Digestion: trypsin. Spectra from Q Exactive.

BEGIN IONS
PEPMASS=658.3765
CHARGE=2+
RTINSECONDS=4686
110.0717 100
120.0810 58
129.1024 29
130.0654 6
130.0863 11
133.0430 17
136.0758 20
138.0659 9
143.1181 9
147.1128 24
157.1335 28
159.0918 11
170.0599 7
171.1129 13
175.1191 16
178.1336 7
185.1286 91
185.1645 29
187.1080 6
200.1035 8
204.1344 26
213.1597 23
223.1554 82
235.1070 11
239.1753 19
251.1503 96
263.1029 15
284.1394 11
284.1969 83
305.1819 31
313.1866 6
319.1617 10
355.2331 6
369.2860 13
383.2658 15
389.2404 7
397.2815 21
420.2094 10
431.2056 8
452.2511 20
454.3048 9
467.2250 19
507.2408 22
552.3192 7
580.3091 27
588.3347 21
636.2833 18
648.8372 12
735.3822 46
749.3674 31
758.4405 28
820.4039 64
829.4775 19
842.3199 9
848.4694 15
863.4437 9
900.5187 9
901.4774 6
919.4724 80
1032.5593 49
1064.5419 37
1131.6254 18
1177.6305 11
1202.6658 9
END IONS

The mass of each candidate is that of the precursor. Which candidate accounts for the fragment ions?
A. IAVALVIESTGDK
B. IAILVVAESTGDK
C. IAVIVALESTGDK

Select C (IAVIVALESTGDK).

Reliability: 0.99
Fragment annotation: y1 at 147.1128, y3 at 319.1617, y4 at 420.2094, y5 at 507.2408, y6 at 636.2833, y7 at 749.3674, y8 at 820.4039, y9 at 919.4724, y10 at 1032.5593, y11 at 1131.6254, y12 at 1202.6658, b2 at 185.1286, b3 at 284.1969, b4 at 397.2815, y1-H2O at 129.1024, y1-NH3 at 130.0863, a2 at 157.1335, a4 at 369.2860, AVIV internal at 383.2658
Apparently also in the isolation window: HLTDIPWFTGK (2+, m/z 657.85): y2 at 204.1344, b2 at 251.1503, y3 at 305.1819, y4 at 452.2511, b4 at 467.2250, b5 at 580.3091, y6 at 735.3822, y7 at 848.4694, b7 at 863.4437, y9 at 1064.5419, y10 at 1177.6305